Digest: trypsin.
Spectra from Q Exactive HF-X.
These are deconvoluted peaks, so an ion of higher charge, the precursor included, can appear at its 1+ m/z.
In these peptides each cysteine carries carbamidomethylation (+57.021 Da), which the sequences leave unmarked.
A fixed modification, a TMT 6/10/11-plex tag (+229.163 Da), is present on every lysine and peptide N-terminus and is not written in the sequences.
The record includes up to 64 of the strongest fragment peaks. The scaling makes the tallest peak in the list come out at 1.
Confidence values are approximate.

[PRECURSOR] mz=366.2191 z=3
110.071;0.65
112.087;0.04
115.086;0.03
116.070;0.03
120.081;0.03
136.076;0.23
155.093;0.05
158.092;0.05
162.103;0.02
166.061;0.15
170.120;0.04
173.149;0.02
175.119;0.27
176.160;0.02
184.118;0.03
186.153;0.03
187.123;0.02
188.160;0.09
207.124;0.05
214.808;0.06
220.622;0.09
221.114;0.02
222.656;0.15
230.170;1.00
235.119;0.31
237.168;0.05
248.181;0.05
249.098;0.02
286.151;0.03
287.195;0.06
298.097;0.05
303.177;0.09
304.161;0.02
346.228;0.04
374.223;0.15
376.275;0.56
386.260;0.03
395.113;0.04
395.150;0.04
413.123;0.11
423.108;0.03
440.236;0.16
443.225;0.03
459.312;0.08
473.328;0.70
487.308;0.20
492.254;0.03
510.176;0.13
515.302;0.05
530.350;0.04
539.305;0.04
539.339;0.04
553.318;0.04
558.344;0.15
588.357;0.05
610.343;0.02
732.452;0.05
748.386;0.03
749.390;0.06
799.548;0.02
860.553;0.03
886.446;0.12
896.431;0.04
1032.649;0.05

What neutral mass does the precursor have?
(m/z − 1.00728) × 3 = 1095.635 Da.

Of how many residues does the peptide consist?
8 residues in total.

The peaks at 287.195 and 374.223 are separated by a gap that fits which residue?
With a residue mass of 87.032, serine (S) matches the gap of 87.028.

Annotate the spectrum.
175.12 is y1 +R | 303.18 is y2 +Q | 440.24 is y3 +H | 220.62 is y3^2 | 539.31 is y4 +V | 610.34 is y5 +A | 287.20 is b1 +G | 374.22 is b2 +S | 487.31 is b3 +L | 558.34 is b4 +A | 158.09 is y1-NH3 | 286.15 is y2-NH3 | 346.23 is a2 | 459.31 is a3 | 530.35 is a4 | 110.07 is imm(H) | 112.09 is imm(R-NH3) | 230.17 is whole tag

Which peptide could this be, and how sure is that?
GSLAVHQR
Posterior probability: 99%
Close rivals: none found

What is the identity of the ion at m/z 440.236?
The ion y3 accounts for m/z 440.236: the last 3 residues (HQR), charge 1+.

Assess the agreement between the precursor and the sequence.
Referenced to the computed m/z of 366.2190, the error is +0.3 ppm.

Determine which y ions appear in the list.
y1, y2, y3, y4 and y5.